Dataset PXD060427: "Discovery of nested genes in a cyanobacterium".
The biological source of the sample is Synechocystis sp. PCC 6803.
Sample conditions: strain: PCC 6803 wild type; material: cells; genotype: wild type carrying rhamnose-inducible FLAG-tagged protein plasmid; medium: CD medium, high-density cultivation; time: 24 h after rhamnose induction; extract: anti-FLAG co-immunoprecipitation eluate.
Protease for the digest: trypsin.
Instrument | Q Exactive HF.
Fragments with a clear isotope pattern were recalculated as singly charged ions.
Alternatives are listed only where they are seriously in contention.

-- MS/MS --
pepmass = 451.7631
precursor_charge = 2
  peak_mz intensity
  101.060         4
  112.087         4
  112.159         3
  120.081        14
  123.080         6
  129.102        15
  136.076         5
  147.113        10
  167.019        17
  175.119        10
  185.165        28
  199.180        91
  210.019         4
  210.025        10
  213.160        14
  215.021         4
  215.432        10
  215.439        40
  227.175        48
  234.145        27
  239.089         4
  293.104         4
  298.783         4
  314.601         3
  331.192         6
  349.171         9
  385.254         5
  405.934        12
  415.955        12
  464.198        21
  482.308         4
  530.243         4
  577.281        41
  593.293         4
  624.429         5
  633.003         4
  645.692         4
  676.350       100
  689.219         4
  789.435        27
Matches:
  ILVIDDSK, probability 99%
Modifications: none; Calculated monoisotopic mass: 901.5120 Da; Error: -0.4 ppm; Matched intensity: 67%; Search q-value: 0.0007; From protein: CheY subfamily (slr2024, P73243)
Interpreted peaks: 676.35 -> y6; 199.18 -> a2; 227.18 -> b2; 577.28 -> y5; 185.17 -> LV-28 internal; 789.44 -> y7; 234.15 -> y2; 464.20 -> y4; 129.10 -> y1-18; 213.16 -> LV internal; 147.11 -> y1; 349.17 -> y3